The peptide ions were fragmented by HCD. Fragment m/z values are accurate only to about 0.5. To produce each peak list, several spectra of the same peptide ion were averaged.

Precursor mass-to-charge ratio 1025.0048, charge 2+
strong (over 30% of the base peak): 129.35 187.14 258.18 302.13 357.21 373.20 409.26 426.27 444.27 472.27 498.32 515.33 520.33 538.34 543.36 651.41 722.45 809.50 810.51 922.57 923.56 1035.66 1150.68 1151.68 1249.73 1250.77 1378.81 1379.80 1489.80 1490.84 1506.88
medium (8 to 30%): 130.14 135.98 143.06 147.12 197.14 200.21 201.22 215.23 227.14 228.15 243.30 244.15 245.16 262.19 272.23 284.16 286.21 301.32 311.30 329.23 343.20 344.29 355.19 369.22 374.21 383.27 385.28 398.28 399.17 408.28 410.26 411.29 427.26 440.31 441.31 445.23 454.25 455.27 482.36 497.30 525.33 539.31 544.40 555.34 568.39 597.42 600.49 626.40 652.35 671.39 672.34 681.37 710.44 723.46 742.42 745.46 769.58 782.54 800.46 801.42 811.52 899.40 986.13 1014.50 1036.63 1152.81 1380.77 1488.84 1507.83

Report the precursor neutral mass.
2047.995 Da, the result of (m/z minus 1.00728) times 2.

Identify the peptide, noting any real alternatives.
{"AAGEDVQEVDIISAIEFDK": "99%"}

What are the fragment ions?
m/z 143.06: b2
m/z 147.12: y1
m/z 200.21: b3
m/z 262.19: y2
m/z 301.32: a4
m/z 311.30: b4-H2O
m/z 329.23: b4
m/z 409.26: y3
m/z 410.26: y3 isotope
m/z 426.27: b5-H2O
m/z 444.27: b5
m/z 445.23: b5 isotope
m/z 515.33: a6
m/z 525.33: b6-H2O
m/z 538.34: y4
m/z 539.31: y4 isotope
m/z 543.36: b6
m/z 544.40: b6 isotope
m/z 651.41: y5
m/z 652.35: y5 isotope
m/z 671.39: b7
m/z 722.45: y6
m/z 723.46: y6 isotope
m/z 800.46: b8
m/z 801.42: b8 isotope
m/z 809.50: y7
m/z 810.51: y7 isotope
m/z 899.40: b9
m/z 922.57: y8
m/z 923.56: y8 isotope
m/z 1014.50: b10
m/z 1035.66: y9
m/z 1036.63: y9 isotope
m/z 1150.68: y10
m/z 1151.68: y10 isotope
m/z 1249.73: y11
m/z 1250.77: y11 isotope
m/z 1378.81: y12
m/z 1379.80: y12 isotope
m/z 1488.84: y13-H2O
m/z 1506.88: y13
m/z 1507.83: y13 isotope